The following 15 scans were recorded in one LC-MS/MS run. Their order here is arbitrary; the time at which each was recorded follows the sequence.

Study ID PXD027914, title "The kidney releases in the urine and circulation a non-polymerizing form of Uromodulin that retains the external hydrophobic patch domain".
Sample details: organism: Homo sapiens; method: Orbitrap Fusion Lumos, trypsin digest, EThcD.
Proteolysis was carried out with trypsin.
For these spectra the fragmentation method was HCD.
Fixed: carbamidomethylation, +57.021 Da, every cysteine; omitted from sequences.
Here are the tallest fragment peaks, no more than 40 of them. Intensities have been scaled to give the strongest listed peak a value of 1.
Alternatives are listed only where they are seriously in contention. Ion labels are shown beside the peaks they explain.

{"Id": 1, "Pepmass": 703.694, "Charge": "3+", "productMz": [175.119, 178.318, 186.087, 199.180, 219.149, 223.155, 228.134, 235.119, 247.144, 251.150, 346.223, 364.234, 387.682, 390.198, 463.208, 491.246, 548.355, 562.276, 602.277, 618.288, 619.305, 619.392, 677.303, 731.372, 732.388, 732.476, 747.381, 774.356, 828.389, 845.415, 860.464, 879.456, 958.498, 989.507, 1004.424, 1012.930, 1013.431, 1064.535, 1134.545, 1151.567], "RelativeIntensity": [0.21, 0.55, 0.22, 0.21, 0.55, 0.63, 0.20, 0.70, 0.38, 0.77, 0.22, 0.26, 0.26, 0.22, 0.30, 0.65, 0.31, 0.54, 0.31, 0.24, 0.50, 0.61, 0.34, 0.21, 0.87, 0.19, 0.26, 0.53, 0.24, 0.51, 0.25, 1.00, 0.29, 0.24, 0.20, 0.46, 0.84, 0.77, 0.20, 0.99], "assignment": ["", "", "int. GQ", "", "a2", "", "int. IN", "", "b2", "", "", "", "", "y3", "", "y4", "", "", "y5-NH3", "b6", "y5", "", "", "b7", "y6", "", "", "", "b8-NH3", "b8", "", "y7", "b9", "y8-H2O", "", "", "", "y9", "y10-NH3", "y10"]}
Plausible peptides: {"VFAENGINISGQFLQTNEK": "99%"}
Probably mixed in: HLILAAIEEFPHIPVCMHQDHGTSPDVCQR [z=5] - 175.119 -> y1 | 251.150 -> b2 | 364.234 -> b3 | 463.208 -> y3 | 548.355 -> b5 | 562.276 -> y4 | 619.392 -> b6 | 677.303 -> y5 | 732.476 -> b7 | 774.356 -> y6
tR = 108.6 min

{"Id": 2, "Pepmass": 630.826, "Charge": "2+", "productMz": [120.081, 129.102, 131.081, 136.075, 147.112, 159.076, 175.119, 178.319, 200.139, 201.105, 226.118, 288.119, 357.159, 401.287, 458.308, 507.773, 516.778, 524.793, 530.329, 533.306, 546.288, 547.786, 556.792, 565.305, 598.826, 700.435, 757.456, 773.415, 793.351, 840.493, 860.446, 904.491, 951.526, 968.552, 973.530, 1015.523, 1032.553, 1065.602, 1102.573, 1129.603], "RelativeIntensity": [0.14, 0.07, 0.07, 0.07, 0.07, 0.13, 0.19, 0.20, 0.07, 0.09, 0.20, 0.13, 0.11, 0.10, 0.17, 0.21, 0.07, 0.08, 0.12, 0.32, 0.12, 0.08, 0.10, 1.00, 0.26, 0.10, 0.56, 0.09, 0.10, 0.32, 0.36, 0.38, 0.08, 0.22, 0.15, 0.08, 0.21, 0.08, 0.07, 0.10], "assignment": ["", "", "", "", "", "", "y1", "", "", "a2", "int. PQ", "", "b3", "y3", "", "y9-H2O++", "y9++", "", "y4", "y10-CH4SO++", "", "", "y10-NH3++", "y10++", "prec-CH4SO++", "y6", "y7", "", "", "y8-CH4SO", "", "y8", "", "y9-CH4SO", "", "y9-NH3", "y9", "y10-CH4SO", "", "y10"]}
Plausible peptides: {"MPQM[Oxidation]GGLELIR": "99%"}
tR = 68.5 min

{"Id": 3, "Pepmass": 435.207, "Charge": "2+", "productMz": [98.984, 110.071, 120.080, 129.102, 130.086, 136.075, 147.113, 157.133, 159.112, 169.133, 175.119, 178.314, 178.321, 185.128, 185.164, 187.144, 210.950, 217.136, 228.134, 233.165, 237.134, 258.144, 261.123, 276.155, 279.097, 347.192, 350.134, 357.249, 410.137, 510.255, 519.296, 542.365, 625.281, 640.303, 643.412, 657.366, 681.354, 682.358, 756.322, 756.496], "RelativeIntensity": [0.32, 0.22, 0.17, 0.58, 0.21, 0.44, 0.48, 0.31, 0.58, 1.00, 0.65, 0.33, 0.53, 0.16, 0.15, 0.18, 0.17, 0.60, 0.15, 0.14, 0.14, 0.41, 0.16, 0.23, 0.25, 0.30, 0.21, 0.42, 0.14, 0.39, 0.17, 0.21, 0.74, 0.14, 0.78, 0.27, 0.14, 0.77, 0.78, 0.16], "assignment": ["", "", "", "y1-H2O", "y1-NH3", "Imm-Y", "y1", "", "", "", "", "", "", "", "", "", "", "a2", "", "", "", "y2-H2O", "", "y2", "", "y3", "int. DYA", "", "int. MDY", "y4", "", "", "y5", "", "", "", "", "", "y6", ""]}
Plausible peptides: {"LMDYAEK": "99%"}
tR = 21.8 min

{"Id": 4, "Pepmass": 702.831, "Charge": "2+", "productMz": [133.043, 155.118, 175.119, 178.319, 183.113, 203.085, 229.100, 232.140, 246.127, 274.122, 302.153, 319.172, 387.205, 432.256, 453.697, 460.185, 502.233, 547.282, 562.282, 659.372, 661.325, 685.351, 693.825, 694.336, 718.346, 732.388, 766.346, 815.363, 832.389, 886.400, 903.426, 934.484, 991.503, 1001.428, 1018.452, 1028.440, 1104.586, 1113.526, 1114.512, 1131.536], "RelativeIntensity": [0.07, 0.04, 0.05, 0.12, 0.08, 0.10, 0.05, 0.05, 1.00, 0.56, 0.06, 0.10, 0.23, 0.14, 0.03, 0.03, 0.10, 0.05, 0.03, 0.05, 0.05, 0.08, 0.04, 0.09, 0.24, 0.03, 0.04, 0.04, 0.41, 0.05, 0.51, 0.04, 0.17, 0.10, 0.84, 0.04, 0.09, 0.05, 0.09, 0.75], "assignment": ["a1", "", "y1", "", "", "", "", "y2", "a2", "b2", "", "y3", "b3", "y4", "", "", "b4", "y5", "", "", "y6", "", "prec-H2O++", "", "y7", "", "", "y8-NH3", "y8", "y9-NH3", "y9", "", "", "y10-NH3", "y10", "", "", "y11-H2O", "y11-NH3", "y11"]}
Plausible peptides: {"CLLDANGNDLSGR": "99%"}
tR = 58.2 min

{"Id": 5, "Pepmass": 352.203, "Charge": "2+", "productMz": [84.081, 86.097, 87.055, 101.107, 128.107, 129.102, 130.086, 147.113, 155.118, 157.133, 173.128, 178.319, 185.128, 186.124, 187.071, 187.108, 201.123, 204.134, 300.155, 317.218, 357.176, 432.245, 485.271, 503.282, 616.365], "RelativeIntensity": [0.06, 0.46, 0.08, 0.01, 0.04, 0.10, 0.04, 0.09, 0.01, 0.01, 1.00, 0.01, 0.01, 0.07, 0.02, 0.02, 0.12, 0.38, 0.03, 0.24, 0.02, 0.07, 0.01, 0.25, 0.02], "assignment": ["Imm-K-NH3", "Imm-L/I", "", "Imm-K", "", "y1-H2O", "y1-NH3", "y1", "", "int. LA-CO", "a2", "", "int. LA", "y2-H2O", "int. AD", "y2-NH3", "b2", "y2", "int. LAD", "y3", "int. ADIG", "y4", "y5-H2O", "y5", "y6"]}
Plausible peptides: {"SLADIGK": "98%"}
tR = 21.4 min

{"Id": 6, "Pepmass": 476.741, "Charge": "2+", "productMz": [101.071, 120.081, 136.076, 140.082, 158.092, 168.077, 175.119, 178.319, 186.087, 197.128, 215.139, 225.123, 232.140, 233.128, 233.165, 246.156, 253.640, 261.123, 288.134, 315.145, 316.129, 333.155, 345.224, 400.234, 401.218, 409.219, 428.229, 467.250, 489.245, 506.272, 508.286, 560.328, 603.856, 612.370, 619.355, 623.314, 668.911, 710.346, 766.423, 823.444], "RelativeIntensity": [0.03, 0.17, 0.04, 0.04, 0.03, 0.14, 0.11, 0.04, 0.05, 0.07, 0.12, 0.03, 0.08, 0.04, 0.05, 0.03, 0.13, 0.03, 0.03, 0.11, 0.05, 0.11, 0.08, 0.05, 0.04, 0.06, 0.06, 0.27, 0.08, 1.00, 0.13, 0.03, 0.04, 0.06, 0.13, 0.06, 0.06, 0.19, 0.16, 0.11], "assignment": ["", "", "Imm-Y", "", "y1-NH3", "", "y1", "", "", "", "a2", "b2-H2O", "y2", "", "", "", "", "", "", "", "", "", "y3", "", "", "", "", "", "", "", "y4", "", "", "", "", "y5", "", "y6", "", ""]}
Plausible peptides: {"ELSDYLGR": "99%"}
Probably mixed in: QGFIPYAR [z=2] - 186.087 -> b2 | 246.156 -> y2 | 333.155 -> b3 | 409.219 -> y3 | 506.272 -> y4 | 619.355 -> y5 | 766.423 -> y6 | 823.444 -> y7
tR = 54.5 min

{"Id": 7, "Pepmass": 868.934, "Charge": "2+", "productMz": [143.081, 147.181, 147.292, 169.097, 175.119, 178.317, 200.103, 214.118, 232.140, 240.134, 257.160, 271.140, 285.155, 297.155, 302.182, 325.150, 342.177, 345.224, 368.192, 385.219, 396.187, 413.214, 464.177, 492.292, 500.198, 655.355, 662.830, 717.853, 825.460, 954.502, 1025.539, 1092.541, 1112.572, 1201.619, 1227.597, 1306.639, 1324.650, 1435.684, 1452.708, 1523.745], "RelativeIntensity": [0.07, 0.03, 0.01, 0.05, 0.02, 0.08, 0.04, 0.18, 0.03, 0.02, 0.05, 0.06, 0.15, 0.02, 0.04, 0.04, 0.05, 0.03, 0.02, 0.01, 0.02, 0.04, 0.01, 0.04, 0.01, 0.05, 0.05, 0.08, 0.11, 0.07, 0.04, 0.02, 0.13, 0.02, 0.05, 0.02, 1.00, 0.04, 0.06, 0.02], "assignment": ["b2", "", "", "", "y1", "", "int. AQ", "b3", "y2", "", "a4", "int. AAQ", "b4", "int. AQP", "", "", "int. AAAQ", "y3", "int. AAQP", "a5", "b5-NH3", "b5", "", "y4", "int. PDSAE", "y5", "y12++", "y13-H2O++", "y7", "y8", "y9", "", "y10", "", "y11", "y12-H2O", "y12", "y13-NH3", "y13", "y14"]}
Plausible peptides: {"AAAAQPDSAEGLYFLGR": "99%"}
tR = 95.9 min

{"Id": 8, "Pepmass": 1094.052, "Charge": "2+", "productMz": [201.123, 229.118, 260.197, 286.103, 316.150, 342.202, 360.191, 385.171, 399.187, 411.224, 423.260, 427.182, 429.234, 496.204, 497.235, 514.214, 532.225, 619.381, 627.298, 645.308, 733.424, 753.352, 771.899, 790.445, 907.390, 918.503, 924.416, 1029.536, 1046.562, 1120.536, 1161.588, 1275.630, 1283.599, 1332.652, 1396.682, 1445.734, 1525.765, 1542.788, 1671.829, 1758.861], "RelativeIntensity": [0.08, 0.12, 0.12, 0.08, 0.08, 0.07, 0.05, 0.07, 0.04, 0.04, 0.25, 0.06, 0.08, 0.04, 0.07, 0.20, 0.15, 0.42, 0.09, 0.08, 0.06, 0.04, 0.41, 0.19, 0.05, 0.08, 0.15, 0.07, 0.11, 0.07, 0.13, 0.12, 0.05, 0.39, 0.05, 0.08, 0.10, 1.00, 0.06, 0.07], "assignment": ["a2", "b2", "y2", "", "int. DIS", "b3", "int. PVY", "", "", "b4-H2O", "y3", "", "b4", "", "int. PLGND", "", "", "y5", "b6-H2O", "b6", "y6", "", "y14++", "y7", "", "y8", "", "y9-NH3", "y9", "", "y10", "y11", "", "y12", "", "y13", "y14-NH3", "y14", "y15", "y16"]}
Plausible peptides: {"IDISSEPLGNDQQGNPVYLK": "99%"}
tR = 98.7 min

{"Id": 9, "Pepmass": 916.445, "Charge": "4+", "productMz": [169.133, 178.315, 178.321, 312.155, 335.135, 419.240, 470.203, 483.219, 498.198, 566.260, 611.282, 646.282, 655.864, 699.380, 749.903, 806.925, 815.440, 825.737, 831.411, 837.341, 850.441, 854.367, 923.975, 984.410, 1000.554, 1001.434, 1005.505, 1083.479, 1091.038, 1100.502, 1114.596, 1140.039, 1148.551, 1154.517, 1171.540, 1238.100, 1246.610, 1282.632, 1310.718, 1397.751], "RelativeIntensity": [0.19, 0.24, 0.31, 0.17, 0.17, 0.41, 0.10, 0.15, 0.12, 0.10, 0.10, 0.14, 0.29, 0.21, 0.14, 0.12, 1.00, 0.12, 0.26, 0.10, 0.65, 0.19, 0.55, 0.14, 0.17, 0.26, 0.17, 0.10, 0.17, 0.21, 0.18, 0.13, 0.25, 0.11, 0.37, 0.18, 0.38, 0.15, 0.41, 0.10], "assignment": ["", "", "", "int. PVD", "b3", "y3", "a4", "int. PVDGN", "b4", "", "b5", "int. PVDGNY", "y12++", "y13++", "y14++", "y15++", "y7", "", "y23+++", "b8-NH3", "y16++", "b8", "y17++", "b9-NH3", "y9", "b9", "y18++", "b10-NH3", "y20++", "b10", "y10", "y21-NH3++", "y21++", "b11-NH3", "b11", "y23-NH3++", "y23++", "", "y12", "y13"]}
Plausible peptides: {"YGNYIGGEFVAPVDGNYFSNTSPVNGKPIADFPR": "99%"}
tR = 139.5 min

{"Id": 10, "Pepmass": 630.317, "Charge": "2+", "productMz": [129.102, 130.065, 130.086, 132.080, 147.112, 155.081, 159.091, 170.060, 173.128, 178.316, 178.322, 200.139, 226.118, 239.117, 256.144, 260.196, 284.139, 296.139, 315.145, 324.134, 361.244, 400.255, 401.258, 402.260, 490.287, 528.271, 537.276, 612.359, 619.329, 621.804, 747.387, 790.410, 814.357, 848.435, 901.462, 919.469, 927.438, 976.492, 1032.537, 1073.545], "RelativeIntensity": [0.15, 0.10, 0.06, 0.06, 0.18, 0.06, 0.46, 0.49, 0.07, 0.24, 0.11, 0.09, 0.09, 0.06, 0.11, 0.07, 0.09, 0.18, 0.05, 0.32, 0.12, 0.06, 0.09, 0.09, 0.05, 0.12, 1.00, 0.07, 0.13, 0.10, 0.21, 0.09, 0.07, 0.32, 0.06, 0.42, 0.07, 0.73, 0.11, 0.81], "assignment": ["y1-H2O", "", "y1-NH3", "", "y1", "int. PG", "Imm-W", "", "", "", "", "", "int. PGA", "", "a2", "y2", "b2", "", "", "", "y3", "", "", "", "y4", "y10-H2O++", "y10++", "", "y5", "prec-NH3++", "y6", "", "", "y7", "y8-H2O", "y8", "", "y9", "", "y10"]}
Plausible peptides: {"WPGATQEETLK": "99%"}
tR = 49.4 min

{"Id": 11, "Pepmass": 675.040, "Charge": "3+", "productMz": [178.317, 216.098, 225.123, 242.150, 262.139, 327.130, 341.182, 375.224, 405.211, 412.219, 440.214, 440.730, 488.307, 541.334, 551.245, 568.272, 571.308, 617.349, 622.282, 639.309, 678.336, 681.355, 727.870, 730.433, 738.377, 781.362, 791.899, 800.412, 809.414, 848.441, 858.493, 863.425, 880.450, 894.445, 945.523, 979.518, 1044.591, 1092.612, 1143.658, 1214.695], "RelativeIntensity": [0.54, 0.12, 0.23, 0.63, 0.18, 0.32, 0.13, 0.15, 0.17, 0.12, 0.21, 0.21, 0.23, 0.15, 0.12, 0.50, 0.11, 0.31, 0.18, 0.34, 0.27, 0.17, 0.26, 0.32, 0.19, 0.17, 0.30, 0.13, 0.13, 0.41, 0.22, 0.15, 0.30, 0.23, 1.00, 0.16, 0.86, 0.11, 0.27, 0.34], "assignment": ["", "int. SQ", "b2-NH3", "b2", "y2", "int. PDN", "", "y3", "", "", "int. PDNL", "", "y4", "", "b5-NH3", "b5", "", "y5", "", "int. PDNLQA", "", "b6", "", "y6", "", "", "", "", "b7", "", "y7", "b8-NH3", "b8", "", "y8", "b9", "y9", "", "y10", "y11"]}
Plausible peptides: {"LQPDNLQAVVSQIELLDK": "99%"}
tR = 157.6 min

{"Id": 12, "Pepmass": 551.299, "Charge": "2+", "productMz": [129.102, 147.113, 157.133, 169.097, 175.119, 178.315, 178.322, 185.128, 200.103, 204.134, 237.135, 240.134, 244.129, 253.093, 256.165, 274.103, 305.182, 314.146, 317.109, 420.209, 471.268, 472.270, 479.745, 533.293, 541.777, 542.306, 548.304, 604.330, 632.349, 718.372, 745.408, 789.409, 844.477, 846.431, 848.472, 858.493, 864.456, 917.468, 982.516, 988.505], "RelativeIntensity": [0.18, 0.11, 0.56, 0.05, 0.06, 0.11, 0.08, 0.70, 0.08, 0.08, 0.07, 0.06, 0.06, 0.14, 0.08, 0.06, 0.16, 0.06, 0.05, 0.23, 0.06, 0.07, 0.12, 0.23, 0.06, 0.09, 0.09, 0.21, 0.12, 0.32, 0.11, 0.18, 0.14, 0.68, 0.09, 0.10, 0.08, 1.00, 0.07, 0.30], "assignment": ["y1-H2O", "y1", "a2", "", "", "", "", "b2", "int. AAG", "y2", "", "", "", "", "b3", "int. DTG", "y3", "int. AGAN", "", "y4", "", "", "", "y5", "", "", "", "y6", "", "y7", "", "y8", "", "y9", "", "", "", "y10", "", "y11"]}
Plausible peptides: {"LAAGANALDTGK": "99%"}
tR = 27.9 min

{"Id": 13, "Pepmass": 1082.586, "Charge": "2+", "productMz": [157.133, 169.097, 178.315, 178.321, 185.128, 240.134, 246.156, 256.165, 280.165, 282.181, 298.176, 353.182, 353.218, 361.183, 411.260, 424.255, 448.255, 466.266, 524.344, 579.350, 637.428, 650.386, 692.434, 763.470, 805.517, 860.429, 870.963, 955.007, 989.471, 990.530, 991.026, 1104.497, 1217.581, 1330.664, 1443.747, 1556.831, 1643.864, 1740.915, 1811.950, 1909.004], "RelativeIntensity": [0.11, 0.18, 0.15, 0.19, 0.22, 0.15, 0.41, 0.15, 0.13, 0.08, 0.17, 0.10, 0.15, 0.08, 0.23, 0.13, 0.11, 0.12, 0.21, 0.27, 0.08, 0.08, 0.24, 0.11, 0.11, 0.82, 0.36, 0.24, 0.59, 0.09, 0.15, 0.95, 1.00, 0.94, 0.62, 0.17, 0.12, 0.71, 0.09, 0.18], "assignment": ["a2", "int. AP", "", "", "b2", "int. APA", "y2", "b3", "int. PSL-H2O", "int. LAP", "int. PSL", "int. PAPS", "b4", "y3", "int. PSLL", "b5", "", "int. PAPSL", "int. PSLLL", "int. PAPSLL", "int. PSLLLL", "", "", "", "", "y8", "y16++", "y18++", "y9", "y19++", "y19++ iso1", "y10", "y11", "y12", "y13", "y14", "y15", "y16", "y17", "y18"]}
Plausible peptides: {"ALAPAPSLLLLDEPMSALDAR": "99%"}
tR = 162.4 min

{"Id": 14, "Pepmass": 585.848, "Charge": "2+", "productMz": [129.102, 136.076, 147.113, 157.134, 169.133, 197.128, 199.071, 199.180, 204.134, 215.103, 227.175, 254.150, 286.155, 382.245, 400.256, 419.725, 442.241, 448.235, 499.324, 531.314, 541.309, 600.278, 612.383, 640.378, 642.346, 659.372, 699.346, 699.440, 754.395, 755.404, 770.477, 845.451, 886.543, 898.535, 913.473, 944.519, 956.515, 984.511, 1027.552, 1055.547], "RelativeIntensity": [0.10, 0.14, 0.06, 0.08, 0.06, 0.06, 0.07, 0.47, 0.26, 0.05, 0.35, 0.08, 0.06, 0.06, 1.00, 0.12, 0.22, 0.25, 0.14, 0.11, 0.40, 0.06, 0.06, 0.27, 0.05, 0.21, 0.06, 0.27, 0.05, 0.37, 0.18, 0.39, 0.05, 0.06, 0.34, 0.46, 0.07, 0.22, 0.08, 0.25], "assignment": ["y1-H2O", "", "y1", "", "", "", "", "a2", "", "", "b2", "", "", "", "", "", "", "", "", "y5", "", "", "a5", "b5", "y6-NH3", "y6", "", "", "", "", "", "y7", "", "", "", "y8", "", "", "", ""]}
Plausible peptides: {"LIVWQADVVK": "99%"}
Probably mixed in: RGLDVVDTGAAISVPVGK [z=3] - 204.134 -> y2 | 400.256 -> y4 | 442.241 -> b4 | 499.324 -> y5 | 541.309 -> b5 | 699.440 -> y7 | 755.404 -> b7 | 770.477 -> y8 | 898.535 -> y10 | 913.473 -> b9 | 984.511 -> b10 | 1055.547 -> b11
tR = 84.6 min

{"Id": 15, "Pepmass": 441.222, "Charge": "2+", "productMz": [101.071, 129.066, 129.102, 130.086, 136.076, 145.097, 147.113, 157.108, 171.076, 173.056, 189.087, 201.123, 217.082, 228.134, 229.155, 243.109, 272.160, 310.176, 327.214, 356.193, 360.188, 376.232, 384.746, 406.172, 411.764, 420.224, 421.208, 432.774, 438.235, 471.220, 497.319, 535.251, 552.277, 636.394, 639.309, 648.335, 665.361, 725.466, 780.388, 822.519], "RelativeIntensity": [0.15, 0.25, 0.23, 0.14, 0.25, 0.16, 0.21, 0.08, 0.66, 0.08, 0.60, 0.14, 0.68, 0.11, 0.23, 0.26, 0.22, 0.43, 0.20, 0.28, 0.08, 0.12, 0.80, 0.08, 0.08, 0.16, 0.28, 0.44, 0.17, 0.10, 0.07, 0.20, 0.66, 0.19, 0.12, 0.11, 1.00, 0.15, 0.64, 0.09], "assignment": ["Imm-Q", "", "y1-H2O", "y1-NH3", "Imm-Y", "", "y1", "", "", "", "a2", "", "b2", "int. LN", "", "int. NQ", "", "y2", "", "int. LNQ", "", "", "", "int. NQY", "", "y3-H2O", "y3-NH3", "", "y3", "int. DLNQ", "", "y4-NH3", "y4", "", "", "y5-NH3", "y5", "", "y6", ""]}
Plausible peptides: {"TDLNQYK": "99%"}
tR = 14.7 min